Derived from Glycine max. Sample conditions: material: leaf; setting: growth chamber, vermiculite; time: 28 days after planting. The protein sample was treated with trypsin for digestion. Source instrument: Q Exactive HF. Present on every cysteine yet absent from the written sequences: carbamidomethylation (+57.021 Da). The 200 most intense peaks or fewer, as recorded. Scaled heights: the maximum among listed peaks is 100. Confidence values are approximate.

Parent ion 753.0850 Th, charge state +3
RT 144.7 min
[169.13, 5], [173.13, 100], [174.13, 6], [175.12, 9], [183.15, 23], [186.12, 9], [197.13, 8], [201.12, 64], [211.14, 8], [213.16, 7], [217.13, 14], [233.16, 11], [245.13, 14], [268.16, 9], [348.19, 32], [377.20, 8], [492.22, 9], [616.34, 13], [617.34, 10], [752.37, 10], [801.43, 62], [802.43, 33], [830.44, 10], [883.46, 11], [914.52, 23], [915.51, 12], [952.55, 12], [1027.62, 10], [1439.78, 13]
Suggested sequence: SIFLPFLSTSHIIPLVDMAR
Estimated confidence: 90%
Chemical formula: C106H169N25O27S
Theoretical neutral mass: 2256.2340 Da
Precursor error: -0.4 ppm
Share of listed intensity explained: 77%
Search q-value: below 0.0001
Measured neutral mass: 2256.233 Da
Explained peaks: 173.13 -> a2, 174.13 -> a2 M+1, 175.12 -> y1, 183.15 -> int(LP-CO), 201.12 -> b2, 211.14 -> int(LP), 213.16 -> int(LV), 217.13 -> int(PF-CO), 245.13 -> int(PF), 348.19 -> b3, 377.20 -> y3, 492.22 -> y4, 801.43 -> y7, 802.43 -> y7 M+1, 914.52 -> y8, 1439.78 -> y13